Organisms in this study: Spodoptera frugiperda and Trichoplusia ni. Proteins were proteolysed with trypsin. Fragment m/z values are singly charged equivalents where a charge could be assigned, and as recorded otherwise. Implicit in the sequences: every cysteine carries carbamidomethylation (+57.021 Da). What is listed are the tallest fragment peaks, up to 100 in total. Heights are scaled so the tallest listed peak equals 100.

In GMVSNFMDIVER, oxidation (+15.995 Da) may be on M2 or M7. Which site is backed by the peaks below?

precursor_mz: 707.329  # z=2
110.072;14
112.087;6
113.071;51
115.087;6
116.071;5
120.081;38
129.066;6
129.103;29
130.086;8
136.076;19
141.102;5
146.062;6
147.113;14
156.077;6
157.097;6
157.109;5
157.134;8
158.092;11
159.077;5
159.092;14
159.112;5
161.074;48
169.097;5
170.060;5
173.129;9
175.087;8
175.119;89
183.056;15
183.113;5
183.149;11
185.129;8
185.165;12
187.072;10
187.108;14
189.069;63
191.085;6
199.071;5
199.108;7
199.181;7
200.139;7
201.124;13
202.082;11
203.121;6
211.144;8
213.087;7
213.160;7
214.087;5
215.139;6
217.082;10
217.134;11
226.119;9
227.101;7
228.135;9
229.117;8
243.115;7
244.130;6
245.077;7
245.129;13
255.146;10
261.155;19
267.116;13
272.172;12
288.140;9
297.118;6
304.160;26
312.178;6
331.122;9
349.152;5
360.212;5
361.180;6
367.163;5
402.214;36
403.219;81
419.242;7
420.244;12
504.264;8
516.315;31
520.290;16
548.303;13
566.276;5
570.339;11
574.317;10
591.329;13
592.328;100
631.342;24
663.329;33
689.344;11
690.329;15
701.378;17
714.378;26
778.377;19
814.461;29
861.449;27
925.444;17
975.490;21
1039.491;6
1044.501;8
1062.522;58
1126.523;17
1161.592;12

The location is M7: GMVSNFM(ox)DIVER. Placement on M7 fits b2+ at 189.069, y6+ at 778.377 and y7+ at 925.444; placement on M2 does not.

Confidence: very high
Fragment matches: 112.087 -> imm(R-NH3) | 120.081 -> imm(F) | 157.109 -> y1-H2O+ | 158.092 -> y1-NH3+ | 161.074 -> a2+ | 175.119 -> y1+ | 189.069 -> b2+ | 288.140 -> b3+ | 304.160 -> y2+ | 349.152 -> internal SNF | 516.315 -> y4+ | 631.342 -> y5+ | 714.378 -> y6-CH4SO+ | 778.377 -> y6+ | 861.449 -> y7-CH4SO+ | 925.444 -> y7+ | 975.490 -> y8-CH4SO+ | 1039.491 -> y8+ | 1062.522 -> y9-CH4SO+ | 1126.523 -> y9+ | 1161.592 -> y10-CH4SO+